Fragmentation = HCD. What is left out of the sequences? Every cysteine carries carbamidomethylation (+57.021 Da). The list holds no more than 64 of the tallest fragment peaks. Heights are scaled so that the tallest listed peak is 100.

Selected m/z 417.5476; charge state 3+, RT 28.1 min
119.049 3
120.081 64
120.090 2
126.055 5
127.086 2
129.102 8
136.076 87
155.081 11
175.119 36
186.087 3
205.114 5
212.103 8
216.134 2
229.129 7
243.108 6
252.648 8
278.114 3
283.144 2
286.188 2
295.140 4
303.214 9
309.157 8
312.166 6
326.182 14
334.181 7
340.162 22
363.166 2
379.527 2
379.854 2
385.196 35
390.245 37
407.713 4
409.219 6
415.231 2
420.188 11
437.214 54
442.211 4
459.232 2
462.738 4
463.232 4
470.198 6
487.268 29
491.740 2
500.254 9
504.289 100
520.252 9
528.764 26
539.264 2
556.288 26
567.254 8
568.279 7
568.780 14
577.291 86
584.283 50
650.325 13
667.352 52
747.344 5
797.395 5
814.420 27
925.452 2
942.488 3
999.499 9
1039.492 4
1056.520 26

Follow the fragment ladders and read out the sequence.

The 3+ precursor at m/z 417.5476 corresponds to a neutral mass of 1249.621 Da.

y series, C-terminal residue first, counted from water plus a proton (19.018):
y1 175.119: +156.101 = R
y2 303.214: +128.095 = K
y3 390.245: +87.031 = S
y4 504.289: +114.044 = N
y5 667.352: +163.063 = Y
y6 814.420: +147.068 = F
y8 999.499: +185.079 = a gap consistent with A + N, or G + Q
y9 1056.520: +57.021 = G
Subtracting the last y ion from MH+: 194.11 = perhaps P + P

b series, N-terminal end first, starting from the mass of a proton (1.007):
b? 309.157: +308.150 = unidentified residues
b? 437.214: +128.057 = Q
b? 584.283: +147.069 = F
b? 747.344: +163.061 = Y

Across the two ladders, b 309.157 to the complement of y 999.499: 57.02 = G

What the steps support is <194.11>GGQFYNSKR; they leave the rest open.

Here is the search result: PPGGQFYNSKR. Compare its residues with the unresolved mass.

Gap 194.11 -> PP (194.106)
Its calculated mass is 1249.620 Da, and the precursor gives 1249.621.

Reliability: high, 99%
Ions assigned:
- y4, 504.289
- imm. Y, 136.076
- y10^2, 577.291
- imm. F, 120.081
- b5, 437.214
- y5, 667.352
- b6, 584.283
- y3, 390.245
- y1, 175.119
- y10^3, 385.196
- y6, 814.420
- y9^2, 528.764
- y9, 1056.520
- a6, 556.288
- internal PGGQ, 340.162
- y10-NH3^2, 568.780
- y5-NH3, 650.325
- internal PG, 155.081
- b5-NH3, 420.188
- y9-NH3^2, 520.252
- y8^2, 500.254
- y8, 999.499
- y2, 303.214
- b6-NH3, 567.254
- internal PGG, 212.103
- y4^2, 252.648
- b4, 309.157
- y5^2, 334.181
- internal GGQ, 243.108
- a5, 409.219
- y6-NH3, 797.395
- b7, 747.344
- y7-H2O^2, 462.738
- y9-NH3, 1039.492
- y6^2, 407.713
- y7-NH3^2, 463.232
- internal YN, 278.114
- internal GQ, 186.087
- internal PG-CO, 127.086
- y8-NH3^2, 491.740
- y2-NH3, 286.188
- internal SK, 216.134
- y7-NH3, 925.452